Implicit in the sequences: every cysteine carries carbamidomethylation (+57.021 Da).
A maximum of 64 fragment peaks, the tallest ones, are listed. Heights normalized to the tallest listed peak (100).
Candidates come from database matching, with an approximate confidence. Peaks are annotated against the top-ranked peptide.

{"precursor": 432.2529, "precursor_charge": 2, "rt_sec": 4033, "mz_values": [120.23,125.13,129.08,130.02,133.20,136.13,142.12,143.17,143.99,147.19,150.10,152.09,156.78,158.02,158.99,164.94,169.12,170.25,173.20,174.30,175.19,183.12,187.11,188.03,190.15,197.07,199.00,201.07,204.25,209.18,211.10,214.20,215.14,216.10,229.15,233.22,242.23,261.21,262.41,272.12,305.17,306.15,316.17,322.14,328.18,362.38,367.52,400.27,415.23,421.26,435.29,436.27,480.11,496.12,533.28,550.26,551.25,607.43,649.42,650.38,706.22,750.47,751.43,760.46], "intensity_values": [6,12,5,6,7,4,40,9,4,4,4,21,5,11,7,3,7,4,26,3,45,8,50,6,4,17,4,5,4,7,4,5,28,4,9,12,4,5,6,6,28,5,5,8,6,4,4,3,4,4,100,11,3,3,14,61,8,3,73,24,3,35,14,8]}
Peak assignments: [(435.29, "y3"), (649.42, "y5"), (550.26, "y4"), (187.11, "a2"), (175.19, "y1"), (750.47, "y6"), (215.14, "b2"), (305.17, "y2-NH3"), (650.38, "y5 isotope"), (197.07, "b2-H2O"), (751.43, "y6 isotope"), (533.28, "y4-NH3"), (436.27, "y3 isotope"), (158.02, "y1-NH3"), (322.14, "y2"), (551.25, "y4 isotope"), (120.23, "Imm-F")]
Peptide candidates:
1. ITVDLFR, fair
2. LTVDLFR, speculative
Mass alone cannot separate the I and L versions.

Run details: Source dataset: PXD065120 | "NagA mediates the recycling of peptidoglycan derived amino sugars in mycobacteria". The sample is from Mycolicibacterium smegmatis. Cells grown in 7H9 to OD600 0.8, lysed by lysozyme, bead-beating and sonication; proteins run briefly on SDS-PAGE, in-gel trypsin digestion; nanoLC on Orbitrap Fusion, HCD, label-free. Sample details: material: whole cells; medium: Middlebrook 7H9; time: mid-exponential phase (OD600 0.8); genotype: wild type. Proteins were digested with trypsin. Instrument of acquisition: Orbitrap Fusion. Fragment m/z values are accurate only to about 0.5.